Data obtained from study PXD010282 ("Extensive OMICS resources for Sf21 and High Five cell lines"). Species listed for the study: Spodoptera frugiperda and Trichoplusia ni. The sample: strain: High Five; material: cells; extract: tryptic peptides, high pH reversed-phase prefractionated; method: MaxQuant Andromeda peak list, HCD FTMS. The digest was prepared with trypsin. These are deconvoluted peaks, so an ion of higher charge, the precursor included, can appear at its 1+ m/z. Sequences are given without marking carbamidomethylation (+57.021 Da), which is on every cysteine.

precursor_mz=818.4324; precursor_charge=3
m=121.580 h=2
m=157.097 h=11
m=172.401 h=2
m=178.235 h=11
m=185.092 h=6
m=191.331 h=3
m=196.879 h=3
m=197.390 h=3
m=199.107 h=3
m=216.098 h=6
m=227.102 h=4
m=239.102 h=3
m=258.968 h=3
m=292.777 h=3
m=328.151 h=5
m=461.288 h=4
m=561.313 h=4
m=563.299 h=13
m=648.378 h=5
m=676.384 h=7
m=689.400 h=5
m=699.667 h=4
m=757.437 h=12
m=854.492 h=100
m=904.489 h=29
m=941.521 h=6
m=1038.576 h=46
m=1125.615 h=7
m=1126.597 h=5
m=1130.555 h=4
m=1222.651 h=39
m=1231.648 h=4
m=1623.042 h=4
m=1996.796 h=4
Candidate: SQPLHIVEPETPSPSPPVWLSR
Probability correct: 0.99
Also possible: none
Protein: Protein KIAA0100 (LOC113508804, A0A7E5X3C0); Protein positions: 423-444; Residues whose order the peaks leave open: S1-Q2, P3-H5, V7-E8, P9-T11, P17-V18, W19-R22
Interpreted peaks:
  561.313 y(4)
  757.437 y(6)
  854.492 y(7)
  941.521 y(8)
  1038.576 y(9)
  1125.615 y(10)
  1222.651 y(11)
  216.098 b(2)
  563.299 b(5)
  676.384 b(6)
  904.489 b(8)
  1231.648 b(11)
  157.097 internal-PS-28
  185.092 internal-PS
  199.107 internal-TP
  227.102 internal-EP
  328.151 internal-PET
  461.288 internal-PLHI
  689.400 internal-PLHIVE